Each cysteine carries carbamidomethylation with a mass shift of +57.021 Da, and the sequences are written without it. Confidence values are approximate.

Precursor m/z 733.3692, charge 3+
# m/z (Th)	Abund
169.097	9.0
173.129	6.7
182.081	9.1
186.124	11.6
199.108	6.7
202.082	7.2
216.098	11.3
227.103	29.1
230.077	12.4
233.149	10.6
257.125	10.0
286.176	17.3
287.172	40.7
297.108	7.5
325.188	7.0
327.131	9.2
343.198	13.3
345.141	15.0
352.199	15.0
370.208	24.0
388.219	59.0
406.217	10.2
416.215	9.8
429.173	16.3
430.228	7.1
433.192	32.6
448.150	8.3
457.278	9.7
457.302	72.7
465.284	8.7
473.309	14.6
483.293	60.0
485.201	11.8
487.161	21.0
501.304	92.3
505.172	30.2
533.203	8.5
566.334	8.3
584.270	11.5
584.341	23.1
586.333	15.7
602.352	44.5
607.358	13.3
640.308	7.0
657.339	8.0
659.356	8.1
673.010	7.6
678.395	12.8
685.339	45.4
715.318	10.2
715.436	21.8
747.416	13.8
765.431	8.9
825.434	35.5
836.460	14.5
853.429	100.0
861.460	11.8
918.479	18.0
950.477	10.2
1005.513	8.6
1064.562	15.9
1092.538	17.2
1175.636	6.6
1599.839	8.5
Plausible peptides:
  RQQSGGAPAPPKAAAAASAVNDY, probability 0.90
Mods: none
Formula: C93H148N30O32
Precursor mass error: -0.8 ppm
Matched intensity: 19%
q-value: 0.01
From protein: C3H1-type domain-containing protein (CELE_Y53G8AR.9, Q9N3F7)
Precursor neutral mass: 2197.086 Da
Residues whose order the peaks leave open: R1-A7, P8-A9, P11-K12, A15-N21
Labelled peaks: 182.081 y1, 297.108 y2, 657.339 a7, 659.356 b14(2+), 685.339 b7, 825.434 a9, 853.429 b9, 950.477 b10, 1175.636 b12, 1599.839 b18-H2O

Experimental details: Biological source: Caenorhabditis elegans. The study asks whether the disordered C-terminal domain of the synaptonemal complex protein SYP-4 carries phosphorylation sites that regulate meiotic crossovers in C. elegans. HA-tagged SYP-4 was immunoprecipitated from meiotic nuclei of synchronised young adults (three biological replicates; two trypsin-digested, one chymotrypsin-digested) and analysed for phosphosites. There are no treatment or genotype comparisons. Conditions of this sample: strain: syp-4::ha(ie29); gfp::cosa-1(meIs8); genotype: HA-tagged SYP-4, GFP-tagged COSA-1; material: meiotic nuclei from germline; time: young adult (48 hours after L1); medium: peptone-enriched nematode growth medium with E. coli OP50; treatment: bait: anti-HA antibody (SYP-4::HA); extract: anti-HA immunoprecipitation, in-gel digestion. Digestion was done with chymotrypsin.